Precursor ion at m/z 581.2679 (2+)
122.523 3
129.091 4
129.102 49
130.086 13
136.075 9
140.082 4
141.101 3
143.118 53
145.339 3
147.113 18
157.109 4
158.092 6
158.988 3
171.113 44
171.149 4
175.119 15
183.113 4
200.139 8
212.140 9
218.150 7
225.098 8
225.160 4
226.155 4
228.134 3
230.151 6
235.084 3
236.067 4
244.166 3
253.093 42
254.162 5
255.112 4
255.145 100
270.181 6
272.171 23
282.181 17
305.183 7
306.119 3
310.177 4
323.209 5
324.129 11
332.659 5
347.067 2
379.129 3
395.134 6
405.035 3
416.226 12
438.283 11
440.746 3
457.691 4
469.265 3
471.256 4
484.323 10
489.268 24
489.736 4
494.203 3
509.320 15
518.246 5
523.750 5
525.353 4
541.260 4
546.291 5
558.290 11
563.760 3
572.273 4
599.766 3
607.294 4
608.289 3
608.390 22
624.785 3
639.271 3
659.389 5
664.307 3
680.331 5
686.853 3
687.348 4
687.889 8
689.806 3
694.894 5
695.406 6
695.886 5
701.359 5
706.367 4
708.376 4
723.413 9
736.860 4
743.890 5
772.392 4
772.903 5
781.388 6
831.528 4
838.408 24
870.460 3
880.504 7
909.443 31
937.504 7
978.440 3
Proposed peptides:
1) DHAGTYGLGDR: 0.99
Modified residues: none | Theoretical neutral mass: 1160.5210 Da | Error: +0.2 ppm | Share of listed intensity explained: 20% | Bond coverage: 6 of 10 | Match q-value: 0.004 | Source protein: Microtubule-associated protein tau (MAPT, P10636) | Residues: 13-23 | Species: Homo sapiens | Measured neutral mass: 1160.521 Da | Peptide ends: one end was not made by the enzyme | Stretches of unproven order: Y6-D10
Peaks accounted for:
  253.093 b2
  909.443 y9
  838.408 y8
  175.119 y1
  324.129 b3
  136.075 immonium Y
  225.098 a2
  781.388 y7
  158.092 y1-NH3
  523.750 y10++
  680.331 y6
  157.109 y1-H2O
  572.273 precursor-H2O++
  306.119 b3-H2O
  494.203 b10++
  235.084 b2-H2O

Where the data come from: Species of origin: Homo sapiens. Sample details: treatment: GSK3 beta + SAPK4 (MAPK13) + CK1 delta kinases. For digestion, trypsin was used. The instrument in this experiment was Orbitrap Exploris 480; ions were fragmented by HCD.